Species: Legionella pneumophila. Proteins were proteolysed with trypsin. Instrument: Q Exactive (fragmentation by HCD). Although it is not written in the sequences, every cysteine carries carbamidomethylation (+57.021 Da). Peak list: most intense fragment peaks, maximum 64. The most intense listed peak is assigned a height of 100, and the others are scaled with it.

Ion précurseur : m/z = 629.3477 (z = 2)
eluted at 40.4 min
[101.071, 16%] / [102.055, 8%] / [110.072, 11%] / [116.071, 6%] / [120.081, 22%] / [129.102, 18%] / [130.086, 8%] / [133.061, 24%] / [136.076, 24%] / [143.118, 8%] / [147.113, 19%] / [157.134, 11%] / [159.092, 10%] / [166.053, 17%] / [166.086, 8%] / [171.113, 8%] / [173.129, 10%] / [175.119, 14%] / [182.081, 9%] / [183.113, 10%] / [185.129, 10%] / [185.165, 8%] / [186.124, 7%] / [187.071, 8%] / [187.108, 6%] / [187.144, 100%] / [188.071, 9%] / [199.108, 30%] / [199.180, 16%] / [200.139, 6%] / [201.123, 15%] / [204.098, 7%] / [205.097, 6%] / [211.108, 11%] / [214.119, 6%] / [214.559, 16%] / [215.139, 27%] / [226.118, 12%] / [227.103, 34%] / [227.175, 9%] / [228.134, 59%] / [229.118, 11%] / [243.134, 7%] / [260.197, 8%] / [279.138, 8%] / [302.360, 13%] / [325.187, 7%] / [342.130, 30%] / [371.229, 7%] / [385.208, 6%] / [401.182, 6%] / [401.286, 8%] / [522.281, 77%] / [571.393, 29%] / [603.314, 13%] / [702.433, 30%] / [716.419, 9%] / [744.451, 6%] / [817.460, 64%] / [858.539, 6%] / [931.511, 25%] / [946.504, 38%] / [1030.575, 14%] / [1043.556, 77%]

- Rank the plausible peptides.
  TLPEDMGLIIR
Reliability: firm
Not ruled out: none

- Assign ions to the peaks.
  102.055 [imm E], 175.119 [y1], 187.144 [a2], 215.139 [b2], 342.130 [internal-PED], 401.286 [y3], 522.281 [y9++], 571.393 [y5], 702.433 [y6], 817.460 [y7], 946.504 [y8], 1043.556 [y9]

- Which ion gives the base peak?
  m/z 187.144 represents a2, namely the first 2 residues (TL), charge 1+, minus CO.

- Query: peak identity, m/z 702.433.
  The signal at m/z 702.433 corresponds to y6, namely the last 6 residues (MGLIIR), charge 1+.

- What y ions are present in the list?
  y1, y3, y5, y6, y7, y8 and y9.

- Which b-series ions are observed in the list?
  b2.